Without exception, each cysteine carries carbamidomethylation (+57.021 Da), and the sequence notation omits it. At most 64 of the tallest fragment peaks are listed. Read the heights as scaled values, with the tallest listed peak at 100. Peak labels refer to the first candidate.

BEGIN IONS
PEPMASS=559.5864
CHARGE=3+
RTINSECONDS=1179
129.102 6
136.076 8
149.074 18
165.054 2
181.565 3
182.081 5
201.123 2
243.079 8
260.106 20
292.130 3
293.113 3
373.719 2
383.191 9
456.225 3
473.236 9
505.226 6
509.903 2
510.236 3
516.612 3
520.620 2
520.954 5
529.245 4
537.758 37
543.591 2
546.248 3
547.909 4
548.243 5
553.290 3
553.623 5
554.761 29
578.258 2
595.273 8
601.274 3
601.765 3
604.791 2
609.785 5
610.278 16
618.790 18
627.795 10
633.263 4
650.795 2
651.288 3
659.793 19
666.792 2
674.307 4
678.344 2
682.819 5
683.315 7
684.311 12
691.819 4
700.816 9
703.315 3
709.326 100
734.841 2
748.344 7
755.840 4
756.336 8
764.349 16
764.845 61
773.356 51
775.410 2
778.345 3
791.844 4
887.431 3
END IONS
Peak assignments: y1 (182.081), y5 (633.263), y7(2+) (473.236), y8(2+) (537.758), y9(2+) (595.273), y10(2+) (659.793), y11(2+) (709.326), y12(2+) (773.356), b2 (260.106), b11(2+) (684.311), b12(2+) (748.344), y2-H2O (292.130), y2-NH3 (293.113), y8-NH3(2+) (529.245), y11-NH3(2+) (700.816), y12-H2O(2+) (764.349), y12-NH3(2+) (764.845), b2-NH3 (243.079), Y immonium (136.076)
Candidate: MQVEDERRHADQY
Confidence in the match: confident, 99%
Formula: C68H105N23O25S
Calculated monoisotopic mass: 1675.7373 Da
Error: +0.1 ppm
Matched intensity: 62%
Cleavages seen: 9 of 12

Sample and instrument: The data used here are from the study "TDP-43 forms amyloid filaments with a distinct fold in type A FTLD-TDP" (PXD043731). In terms of species, the sample is from Homo sapiens. The proteins underwent chymotrypsin digestion. Setup: Orbitrap Eclipse, HCD.